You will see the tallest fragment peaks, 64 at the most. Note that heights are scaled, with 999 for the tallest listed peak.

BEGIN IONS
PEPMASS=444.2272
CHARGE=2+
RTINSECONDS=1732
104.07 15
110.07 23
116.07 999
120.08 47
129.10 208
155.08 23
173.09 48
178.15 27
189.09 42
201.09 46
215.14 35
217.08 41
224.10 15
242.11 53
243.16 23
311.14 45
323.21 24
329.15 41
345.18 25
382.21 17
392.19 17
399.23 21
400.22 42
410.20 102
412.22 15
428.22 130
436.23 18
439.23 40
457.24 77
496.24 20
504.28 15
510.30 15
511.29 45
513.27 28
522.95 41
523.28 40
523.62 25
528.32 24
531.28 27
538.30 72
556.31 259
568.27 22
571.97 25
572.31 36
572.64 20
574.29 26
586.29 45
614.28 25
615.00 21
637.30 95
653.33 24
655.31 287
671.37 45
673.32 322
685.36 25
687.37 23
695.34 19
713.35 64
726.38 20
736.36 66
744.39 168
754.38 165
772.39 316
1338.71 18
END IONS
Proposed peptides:
1. SEKPGSSVP (99%)
Precursor error: +0.3 ppm
Matched intensity: 59%
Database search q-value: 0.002
Source protein: Nuclear pore complex protein Nup153 (NUP153, P49790)
Residues the ladder does not order: S1-E2, P4-S6
Ion assignments: y1 (116.07) | internal PG (155.08) | a2 (189.09) | y2 (215.14) | b2 (217.08) | internal PGS-18 (224.10) | internal PGS (242.11) | internal PGSS (329.15) | b3 (345.18) | internal EKPG (412.22) | y5-18 (428.22) | b6-18 (568.27) | b6 (586.29) | b7-18 (655.31) | y7 (671.37) | b7 (673.32) | a8 (744.39) | b8-18 (754.38) | b8 (772.39)

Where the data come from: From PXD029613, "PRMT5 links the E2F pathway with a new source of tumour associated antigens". Sample from Homo sapiens. Immunopeptidomics of HLA class I peptides from HCT116 colon cancer cells treated with the PRMT5 inhibitor T1-44 or DMSO vehicle. The aim is to find retained-intron-derived peptides presented on MHC class I after PRMT5 inhibition. The spectra come from peptides that were not subjected to protease digestion. The spectra were recorded on Orbitrap Fusion Lumos.